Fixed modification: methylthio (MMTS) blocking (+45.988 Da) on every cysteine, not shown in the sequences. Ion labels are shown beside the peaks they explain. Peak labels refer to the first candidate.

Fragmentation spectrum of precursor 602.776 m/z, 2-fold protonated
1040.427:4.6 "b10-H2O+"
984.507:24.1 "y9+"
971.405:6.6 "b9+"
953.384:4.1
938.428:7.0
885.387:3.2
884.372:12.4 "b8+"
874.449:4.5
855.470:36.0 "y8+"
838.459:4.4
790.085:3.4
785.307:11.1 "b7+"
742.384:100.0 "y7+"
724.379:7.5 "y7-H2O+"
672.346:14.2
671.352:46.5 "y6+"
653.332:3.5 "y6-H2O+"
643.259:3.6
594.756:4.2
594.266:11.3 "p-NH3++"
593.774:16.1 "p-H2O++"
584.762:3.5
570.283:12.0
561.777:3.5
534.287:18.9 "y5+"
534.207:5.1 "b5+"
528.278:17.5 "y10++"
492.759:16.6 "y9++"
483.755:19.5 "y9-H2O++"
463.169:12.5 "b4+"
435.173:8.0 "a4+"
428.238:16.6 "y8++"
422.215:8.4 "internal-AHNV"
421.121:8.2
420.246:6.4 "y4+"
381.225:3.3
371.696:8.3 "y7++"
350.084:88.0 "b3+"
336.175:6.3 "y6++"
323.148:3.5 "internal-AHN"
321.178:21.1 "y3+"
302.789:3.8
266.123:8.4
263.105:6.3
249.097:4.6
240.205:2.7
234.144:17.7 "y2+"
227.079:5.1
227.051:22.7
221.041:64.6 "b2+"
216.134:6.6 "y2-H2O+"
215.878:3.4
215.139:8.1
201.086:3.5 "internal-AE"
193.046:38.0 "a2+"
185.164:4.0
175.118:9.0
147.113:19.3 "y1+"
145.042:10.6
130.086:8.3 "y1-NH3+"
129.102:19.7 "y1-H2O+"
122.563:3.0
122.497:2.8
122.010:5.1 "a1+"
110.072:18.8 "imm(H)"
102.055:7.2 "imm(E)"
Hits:
  CAEIAHNVSSK 99%
Modified residues: only the fixed ones
Calculated mass: 1203.5376 Da
Matched intensity: 81%
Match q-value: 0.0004
From protein: Large ribosomal subunit protein eL32 (RPL32, P62910)
Residues: 96-106
Taxon: Homo sapiens
Termini: one end was not made by the enzyme
Order not shown by the fragments: none

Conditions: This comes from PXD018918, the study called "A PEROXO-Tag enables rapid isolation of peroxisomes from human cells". Species sampled: Homo sapiens. Protease: trypsin. Mass spectrometer: Q Exactive HF-X.